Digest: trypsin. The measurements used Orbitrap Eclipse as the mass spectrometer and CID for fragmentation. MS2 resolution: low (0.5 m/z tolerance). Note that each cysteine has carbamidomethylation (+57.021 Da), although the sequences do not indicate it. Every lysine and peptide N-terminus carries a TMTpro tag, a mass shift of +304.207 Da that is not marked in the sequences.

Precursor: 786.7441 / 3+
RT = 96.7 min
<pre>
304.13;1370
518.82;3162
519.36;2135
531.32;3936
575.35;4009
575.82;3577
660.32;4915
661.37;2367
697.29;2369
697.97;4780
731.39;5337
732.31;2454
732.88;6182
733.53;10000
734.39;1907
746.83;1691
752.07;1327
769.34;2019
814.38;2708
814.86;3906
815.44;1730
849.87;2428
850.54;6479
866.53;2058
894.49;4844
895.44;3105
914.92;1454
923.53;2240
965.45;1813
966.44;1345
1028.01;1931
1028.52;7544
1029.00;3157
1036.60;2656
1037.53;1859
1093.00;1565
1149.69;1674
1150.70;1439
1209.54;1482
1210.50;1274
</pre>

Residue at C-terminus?
The residue is arginine (R).

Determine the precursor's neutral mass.
2357.210 Da, i.e. (m/z − 1.00728) × 3.

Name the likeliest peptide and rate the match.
{"YALDVGLLDEAYAENLER": "confident"}

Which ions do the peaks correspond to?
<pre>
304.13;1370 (y2)
518.82;3162 (b7(2+))
519.36;2135 (?)
531.32;3936 (y4)
575.35;4009 (b8(2+))
575.82;3577 (?)
660.32;4915 (y5)
661.37;2367 (y5+i)
697.29;2369 (b10(2+))
697.97;4780 (?)
731.39;5337 (y6)
732.31;2454 (y6+i)
732.88;6182 (b11(2+))
733.53;10000 (?)
734.39;1907 (?)
746.83;1691 (y13(2+))
752.07;1327 (?)
769.34;2019 (?)
814.38;2708 (?)
814.86;3906 (b12(2+))
815.44;1730 (?)
849.87;2428 (b13(2+))
850.54;6479 (?)
866.53;2058 (b5)
894.49;4844 (y7)
895.44;3105 (y7+i)
914.92;1454 (b14(2+))
923.53;2240 (b6)
965.45;1813 (y8)
966.44;1345 (y8+i)
1028.01;1931 (?)
1028.52;7544 (b16(2+))
1029.00;3157 (?)
1036.60;2656 (b7)
1037.53;1859 (b7+i)
1093.00;1565 (b17(2+))
1149.69;1674 (b8)
1150.70;1439 (b8+i)
1209.54;1482 (y10)
1210.50;1274 (y10+i)
</pre>

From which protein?
Methyltransferase type 12 (KY5_0307, A0A291Q1E9), residues 138 to 155.

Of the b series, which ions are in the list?
b5, b6, b7, b8, b10, b11, b12, b13, b14, b16 and b17.